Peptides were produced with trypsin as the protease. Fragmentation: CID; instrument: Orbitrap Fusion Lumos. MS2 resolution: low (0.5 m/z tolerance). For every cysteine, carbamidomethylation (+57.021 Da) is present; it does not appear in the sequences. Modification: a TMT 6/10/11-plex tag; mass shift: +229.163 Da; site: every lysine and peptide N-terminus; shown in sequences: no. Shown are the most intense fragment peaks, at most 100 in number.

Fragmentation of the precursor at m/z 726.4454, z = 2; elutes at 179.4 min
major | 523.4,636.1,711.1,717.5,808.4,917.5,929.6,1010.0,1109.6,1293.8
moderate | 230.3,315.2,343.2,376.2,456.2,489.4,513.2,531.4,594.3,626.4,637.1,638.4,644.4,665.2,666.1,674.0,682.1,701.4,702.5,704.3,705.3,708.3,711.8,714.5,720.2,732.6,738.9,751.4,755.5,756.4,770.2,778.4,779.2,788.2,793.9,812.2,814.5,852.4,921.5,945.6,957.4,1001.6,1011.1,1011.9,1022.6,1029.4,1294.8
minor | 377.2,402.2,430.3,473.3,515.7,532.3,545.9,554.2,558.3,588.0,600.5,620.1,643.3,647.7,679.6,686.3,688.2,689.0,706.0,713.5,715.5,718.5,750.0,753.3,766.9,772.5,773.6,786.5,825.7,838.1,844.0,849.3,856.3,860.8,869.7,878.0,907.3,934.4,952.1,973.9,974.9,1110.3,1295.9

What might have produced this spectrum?
ISTIGIDFK - firm, 99%

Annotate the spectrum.
a1 (315.2), b1 (343.2), y1 or y4++ (376.2), a2 (402.2), b2 (430.3), b3-H2O (513.2), y2 (523.4), b3 (531.4), b3 isotope (532.3), b4-H2O (626.4), y3 (638.4), b4 (644.4), b5 (701.4), precursor-H2O++ (717.5), y4 (751.4), a6 (786.5), y5 (808.4), b6 (814.5), y6 (921.5), b7 (929.6), y7 (1022.6), y8 (1109.6)

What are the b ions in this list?
b1, b2, b3, b4, b5, b6 and b7.

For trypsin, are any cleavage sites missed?
Count: 0.

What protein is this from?
Ras-related protein Rab-8A (Rab8a, P35280), residues 38 to 46 (other genes whose proteins hold it: 3).

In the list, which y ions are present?
y2, y3, y4, y5, y6, y7 and y8.